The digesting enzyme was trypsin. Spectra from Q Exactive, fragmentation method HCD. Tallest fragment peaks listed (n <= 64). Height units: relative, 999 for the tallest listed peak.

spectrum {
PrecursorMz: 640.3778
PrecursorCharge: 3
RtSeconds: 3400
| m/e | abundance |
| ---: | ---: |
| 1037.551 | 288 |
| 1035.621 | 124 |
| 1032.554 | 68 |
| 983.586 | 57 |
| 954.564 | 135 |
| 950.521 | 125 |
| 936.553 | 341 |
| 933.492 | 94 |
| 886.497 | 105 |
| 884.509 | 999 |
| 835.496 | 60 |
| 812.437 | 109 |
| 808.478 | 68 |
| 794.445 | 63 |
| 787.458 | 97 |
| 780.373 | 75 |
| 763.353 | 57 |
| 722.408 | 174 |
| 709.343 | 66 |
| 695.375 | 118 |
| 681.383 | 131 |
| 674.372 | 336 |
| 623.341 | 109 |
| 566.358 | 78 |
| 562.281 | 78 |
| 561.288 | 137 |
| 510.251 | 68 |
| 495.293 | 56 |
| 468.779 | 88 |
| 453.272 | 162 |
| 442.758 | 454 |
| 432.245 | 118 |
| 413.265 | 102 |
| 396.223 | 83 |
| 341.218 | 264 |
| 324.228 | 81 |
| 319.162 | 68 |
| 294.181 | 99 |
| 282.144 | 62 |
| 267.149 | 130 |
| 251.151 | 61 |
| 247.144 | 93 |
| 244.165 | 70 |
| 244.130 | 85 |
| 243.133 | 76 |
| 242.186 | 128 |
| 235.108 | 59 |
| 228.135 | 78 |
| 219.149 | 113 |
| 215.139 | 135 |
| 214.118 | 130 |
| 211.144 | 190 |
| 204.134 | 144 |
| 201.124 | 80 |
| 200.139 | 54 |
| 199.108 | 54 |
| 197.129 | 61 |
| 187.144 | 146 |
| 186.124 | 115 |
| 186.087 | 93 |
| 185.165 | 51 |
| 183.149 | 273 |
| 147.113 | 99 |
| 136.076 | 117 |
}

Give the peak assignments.
m/z 147.11: y1
m/z 204.13: y2
m/z 319.16: y3
m/z 432.25: y4
m/z 561.29: y5
m/z 674.37: y6
m/z 787.46: y7
m/z 884.51: y8
m/z 442.76: y8²⁺
m/z 983.59: y9
m/z 242.19: b2
m/z 936.55: b9
m/z 468.78: b9²⁺
m/z 1035.62: b10
m/z 186.12: y2-H2O
m/z 681.38: y13-NH3²⁺
m/z 183.15: PL-CO internal
m/z 186.09: GQ internal
m/z 197.13: VP internal
m/z 199.11: PT internal
m/z 200.14: QV-CO internal
m/z 211.14: PL internal
m/z 215.14: LE-CO internal
m/z 228.14: QV internal
m/z 243.13: LE internal
m/z 324.23: PIL internal
m/z 396.22: PLGQ internal
m/z 453.27: PILE internal
m/z 495.29: PLGQV internal
m/z 566.36: PILEI internal

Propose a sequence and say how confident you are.
IKPTTPLGQVPILEIDGK (prob. 0.99)

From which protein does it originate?
glutathione transferase (PSYICH_LOCUS2885, A0A9P0CJN4), residues 43 to 60.

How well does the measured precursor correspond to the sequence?
Calculation gives m/z 640.3786, hence an error of -1.2 ppm.

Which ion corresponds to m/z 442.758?
m/z 442.758, ion y8²⁺, the last 8 residues (PILEIDGK), charge 2+.